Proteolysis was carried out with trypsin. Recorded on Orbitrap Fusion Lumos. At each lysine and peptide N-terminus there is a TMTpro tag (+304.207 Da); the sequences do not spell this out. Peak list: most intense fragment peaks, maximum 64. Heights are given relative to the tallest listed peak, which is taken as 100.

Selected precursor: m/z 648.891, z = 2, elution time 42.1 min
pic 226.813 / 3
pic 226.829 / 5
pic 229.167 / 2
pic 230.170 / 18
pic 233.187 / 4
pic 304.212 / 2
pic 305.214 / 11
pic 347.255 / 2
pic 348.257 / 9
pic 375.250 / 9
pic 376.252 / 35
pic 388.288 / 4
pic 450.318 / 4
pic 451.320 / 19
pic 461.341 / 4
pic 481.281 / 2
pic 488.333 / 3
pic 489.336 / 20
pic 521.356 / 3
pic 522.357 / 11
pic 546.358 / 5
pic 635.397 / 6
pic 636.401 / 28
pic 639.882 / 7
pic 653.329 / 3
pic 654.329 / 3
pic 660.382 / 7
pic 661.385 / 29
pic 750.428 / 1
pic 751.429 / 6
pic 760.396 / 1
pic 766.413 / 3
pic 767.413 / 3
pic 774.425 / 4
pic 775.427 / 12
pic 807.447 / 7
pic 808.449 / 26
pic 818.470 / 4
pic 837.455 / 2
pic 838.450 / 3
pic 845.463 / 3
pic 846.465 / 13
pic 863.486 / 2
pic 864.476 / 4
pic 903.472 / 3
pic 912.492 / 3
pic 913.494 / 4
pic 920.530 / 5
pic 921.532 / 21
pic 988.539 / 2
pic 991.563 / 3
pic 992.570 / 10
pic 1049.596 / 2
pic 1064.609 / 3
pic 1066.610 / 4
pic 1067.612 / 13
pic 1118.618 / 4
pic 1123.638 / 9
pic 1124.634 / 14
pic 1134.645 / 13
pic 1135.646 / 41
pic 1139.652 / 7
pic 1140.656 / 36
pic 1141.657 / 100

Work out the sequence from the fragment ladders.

The precursor, m/z 648.891 with charge state 2+, has neutral mass 1295.767 Da.

The y ladder begins at 19.018 (water plus a proton) and is read from the C-terminus:
y1 451.320: +432.302 = K(+304.21)
y2 522.357: +71.037 = A
y3 636.401: +114.044 = N
y4 751.429: +115.028 = D
y5 808.449: +57.020 = G
y6 921.532: +113.083 = L/I
MH+ - last y ion: 375.24 = A with the terminal +304.21

b series from the N-terminal end, starting value H+ (1.007):
b1 376.252: +375.245 = A with the terminal +304.21
b2 489.336: +113.084 = L/I
b3 546.358: +57.022 = G
b4 661.385: +115.027 = D
b5 775.427: +114.042 = N
b6 846.465: +71.038 = A
The whole peptide (MH+ - H2O) lies 432.30 above the last b ion, matching K(+304.21)

Spectrum assigned to AIGDNAK (calc. 1295.769 Da). The mass differences alone cannot distinguish L from I.

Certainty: confident, 99%
Peak labels: 305.214 [whole tag]; 348.257 [a1]; 376.252 [b1]; 451.320 [y1]; 461.341 [a2]; 489.336 [b2]; 522.357 [y2]; 546.358 [b3]; 636.401 [y3]; 639.882 [precursor-H2O(2+)]; 661.385 [b4]; 751.429 [y4]; 775.427 [b5]; 808.449 [y5]; 818.470 [a6]; 846.465 [b6]; 921.532 [y6]